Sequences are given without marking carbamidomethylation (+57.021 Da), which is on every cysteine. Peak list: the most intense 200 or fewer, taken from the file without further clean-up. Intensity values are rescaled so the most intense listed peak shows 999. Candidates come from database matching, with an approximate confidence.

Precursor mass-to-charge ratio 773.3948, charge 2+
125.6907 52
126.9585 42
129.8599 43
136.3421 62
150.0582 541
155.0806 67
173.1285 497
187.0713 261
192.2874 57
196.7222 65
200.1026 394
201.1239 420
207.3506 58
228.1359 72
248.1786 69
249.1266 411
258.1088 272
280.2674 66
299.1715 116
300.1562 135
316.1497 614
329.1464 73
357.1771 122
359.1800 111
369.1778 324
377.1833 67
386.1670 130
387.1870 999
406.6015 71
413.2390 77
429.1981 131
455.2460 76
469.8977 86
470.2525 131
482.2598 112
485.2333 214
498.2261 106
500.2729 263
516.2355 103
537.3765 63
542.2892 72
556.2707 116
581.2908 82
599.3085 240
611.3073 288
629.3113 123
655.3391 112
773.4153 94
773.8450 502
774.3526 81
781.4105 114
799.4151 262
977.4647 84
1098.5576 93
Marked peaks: 150.0582 is y1, 249.1266 is y2, 377.1833 is y3, 201.1239 is b2, 316.1497 is b3, 387.1870 is b4, 500.2729 is b5, 629.3113 is b6, 799.4151 is b8, 1098.5576 is b11, 369.1778 is b4-H2O, 482.2598 is b5-H2O, 611.3073 is b6-H2O, 781.4105 is b8-H2O, 173.1285 is a2, 187.0713 is internal DA, 200.1026 is internal AQ, 228.1359 is internal QV, 258.1088 is internal GEA, 299.1715 is internal AQV, 300.1562 is internal IDA, 329.1464 is internal EAQ, 357.1771 is internal GLGE, 386.1670 is internal GEAQ, 413.2390 is internal IDAI, 429.1981 is internal DAIE
Best candidate: SIDAIELGLGEAQVM
Assignment confidence: 0.99
Elemental formula: C66H112N16O24S
Precursor mass error: -0.4 ppm
Bonds covered: 10 of 14
Precursor neutral mass: 1544.775 Da
Cleavage: one end was not made by the enzyme

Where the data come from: Organisms in this study: Spodoptera frugiperda and Trichoplusia ni. Digestion of the proteins employed trypsin. Where isotope peaks gave a fragment's charge, it was converted to its singly charged m/z.